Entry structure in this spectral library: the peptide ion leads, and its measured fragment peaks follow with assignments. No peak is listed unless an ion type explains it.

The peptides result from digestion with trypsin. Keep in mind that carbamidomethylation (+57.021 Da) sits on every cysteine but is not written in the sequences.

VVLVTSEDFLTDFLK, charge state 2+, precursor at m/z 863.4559
1214.578[1000] "y10"
1414.681[807] "y12"
883.486[576] "y7"
1315.643[447] "y11"
623.338[381] "y5"
522.284[373] "y4"
998.524[339] "y8"
407.260[314] "y3"
1127.539[271] "y9"
84.043[271] "E-H2O immonium"
1297.610[246] "y11-H2O"
Posterior probability: 99%

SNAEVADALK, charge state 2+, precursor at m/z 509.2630
202.084[1000] "b2"
517.294[492] "y5"
286.140[340] "int VAD"
258.108[318] "int ADA"
616.360[285] "y6"
331.232[242] "y3"
446.254[230] "y4"
256.098[185] "b3-NH3"
185.058[175] "b2-NH3"
273.120[141] "b3"
816.445[132] "y8"
260.193[131] "y2"
385.139[129] "b4-NH3"
727.391[90] "y7-H2O"
Posterior probability: 99%